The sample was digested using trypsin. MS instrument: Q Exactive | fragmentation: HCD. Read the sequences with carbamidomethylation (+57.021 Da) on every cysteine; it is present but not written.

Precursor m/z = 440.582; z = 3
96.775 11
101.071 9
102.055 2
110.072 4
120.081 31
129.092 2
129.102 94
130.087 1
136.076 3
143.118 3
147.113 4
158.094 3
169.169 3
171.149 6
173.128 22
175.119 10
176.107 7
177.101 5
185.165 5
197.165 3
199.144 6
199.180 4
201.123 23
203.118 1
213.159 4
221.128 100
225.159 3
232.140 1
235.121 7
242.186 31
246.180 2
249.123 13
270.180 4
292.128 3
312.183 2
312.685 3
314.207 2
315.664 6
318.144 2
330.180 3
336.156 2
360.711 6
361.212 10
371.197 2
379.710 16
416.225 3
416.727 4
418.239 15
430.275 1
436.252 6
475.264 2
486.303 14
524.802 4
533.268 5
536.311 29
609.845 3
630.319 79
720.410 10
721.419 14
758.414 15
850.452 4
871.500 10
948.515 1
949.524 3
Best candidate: TFSIIKPDATAR (0.99)
PTMs: none; Calculated monoisotopic mass: 1318.7245 Da; Backbone bonds with an ion: 9 of 11; Residues the ladder does not order: A9-A11
Ions assigned: 175.119 [y1]; 418.239 [y4]; 533.268 [y5]; 630.319 [y6]; 315.664 [y6++]; 758.414 [y7]; 379.710 [y7++]; 871.500 [y8]; 436.252 [y8++]; 536.311 [y10++]; 609.845 [y11++]; 249.123 [b2]; 336.156 [b3]; 158.094 [y1-NH3]; 330.180 [y3-NH3]; 371.197 [y7-NH3++]; 318.144 [b3-H2O]; 221.128 [a2]; 173.128 [int(SI-CO)]; 201.123 [int(SI)]; 242.186 [int(IK)]; 314.207 [int(SII)]; 120.081 [immonium F]